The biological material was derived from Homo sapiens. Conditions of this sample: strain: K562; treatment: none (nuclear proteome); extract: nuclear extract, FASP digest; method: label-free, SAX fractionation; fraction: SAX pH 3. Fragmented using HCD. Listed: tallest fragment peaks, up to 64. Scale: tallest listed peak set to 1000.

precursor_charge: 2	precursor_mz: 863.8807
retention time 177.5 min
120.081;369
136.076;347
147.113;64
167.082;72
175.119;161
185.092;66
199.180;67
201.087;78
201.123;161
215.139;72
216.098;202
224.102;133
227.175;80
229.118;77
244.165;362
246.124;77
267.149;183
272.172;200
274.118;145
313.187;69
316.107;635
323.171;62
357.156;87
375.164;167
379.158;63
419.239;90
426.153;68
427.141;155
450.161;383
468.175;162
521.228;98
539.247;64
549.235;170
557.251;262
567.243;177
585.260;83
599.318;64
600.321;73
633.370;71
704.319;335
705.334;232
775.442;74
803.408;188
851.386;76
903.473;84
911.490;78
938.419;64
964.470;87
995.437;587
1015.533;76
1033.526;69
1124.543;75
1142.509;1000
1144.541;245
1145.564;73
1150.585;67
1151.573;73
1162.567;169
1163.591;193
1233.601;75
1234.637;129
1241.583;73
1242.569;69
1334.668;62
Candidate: EDGPSVFGSFFLQHC(+57.02) (99%)
Elemental formula: C78H107N19O24S
Mass error: +0.7 ppm
Protein's organism: Homo sapiens
Peak identities: 1142.509 is y9+; 316.107 is y2+; 995.437 is y8+; 120.081 is imm F; 704.319 is y5+; 557.251 is y4+; 567.243 is b6-H2O+; 468.175 is b5-H2O+; 427.141 is y3-NH3+; 851.386 is y6+; 1241.583 is y10+; 426.153 is y3-H2O+; 938.419 is y7+
Probable co-eluting peptide: DLYTAEEEAATLFPR/2 at m/z 863.42, with 175.119 is y1+; 229.118 is b2+; 272.172 is y2+; 419.239 is y3+; 633.370 is y5+; 775.442 is y7+; 1033.526 is y9+; 1162.567 is y10+; 1334.668 is y12+